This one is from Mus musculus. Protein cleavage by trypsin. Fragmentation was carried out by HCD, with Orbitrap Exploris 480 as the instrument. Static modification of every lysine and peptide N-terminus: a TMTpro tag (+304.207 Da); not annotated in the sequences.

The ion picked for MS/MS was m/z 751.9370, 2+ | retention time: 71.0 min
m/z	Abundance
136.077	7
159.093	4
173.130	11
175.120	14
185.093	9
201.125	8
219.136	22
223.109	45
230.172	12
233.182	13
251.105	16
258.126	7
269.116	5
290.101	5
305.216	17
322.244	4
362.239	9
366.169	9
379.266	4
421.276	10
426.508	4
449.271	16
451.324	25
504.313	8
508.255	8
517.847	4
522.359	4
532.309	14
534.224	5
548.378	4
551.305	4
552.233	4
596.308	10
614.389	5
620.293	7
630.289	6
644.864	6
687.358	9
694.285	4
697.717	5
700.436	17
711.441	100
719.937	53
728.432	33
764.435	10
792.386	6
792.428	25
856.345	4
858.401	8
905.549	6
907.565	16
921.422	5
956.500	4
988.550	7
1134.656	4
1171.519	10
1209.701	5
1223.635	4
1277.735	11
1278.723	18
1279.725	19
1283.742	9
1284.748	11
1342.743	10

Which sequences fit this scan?
GSM(+15.99)PVPYK
Probability correct: 98%
Other contenders: nothing close

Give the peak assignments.
ion	m/z
y1	451.324
y2	614.389
y3	711.441
y5	907.565
b1	362.239
b2	449.271
b3	596.308
b5	792.428
b3-CH4SO	532.309
b5-CH4SO	728.432
b7-CH4SO	988.550
a2	421.276
a5	764.435
prec-CH4SO++	719.937
Imm-Y	136.077
intact tag	305.216

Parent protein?
GTP-binding protein REM 2 (Rem2, Q8VEL9), residues 68 to 75.

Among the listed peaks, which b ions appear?
b1, b2, b3 and b5.

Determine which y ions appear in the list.
y1, y2, y3 and y5.

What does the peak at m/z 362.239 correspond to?
m/z 362.239 corresponds to b1, i.e. the first residue (G), charge 1+.